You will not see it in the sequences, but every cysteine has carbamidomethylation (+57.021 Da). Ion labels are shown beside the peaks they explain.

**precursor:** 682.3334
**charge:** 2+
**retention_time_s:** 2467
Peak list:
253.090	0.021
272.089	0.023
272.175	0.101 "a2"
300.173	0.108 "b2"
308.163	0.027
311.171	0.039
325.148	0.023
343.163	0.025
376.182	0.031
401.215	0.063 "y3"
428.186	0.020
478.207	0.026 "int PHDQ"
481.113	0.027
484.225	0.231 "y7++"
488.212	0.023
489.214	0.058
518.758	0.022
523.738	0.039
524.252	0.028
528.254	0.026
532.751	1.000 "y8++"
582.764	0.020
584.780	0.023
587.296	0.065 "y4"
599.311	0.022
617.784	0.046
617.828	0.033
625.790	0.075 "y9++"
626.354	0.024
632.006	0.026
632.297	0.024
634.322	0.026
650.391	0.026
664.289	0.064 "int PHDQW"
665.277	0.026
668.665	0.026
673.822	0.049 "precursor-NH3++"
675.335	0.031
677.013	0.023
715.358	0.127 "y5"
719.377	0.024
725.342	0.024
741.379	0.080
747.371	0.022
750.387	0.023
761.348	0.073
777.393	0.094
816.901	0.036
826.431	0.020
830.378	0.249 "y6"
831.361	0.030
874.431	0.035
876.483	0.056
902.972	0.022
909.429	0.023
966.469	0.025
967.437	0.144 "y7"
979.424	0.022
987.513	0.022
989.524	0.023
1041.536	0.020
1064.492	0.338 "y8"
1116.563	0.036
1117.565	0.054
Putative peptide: LWPHDQWPER [very high]
Modified residues: none
Formula: C64H86N18O16
Theoretical neutral mass: 1362.6469 Da
Intensity explained: 63%
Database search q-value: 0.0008
Observed mass: 1362.652 Da

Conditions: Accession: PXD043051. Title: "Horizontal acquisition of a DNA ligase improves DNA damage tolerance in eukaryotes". This one is from Adineta vaga. Proteolysis was carried out with trypsin. Tandem mass spectra were obtained on timsTOF Pro.